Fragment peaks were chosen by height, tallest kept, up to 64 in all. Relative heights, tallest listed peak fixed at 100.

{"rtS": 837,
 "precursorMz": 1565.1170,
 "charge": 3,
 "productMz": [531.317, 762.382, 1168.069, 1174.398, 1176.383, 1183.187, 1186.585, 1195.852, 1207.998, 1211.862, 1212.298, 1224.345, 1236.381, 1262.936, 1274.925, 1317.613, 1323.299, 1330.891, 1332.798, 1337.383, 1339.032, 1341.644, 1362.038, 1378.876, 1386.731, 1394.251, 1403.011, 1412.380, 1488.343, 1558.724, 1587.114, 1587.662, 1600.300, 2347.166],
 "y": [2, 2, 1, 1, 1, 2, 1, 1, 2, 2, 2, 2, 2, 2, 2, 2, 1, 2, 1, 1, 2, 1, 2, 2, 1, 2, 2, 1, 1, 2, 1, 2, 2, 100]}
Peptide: M[Oxidation]VYISNGQVLDSRNQSPWRVSFLTDFFWGIAEFVVFFFK
P(correct): 0.60
Explained peaks:
m/z 2347.166: b20

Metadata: The digesting enzyme was trypsin.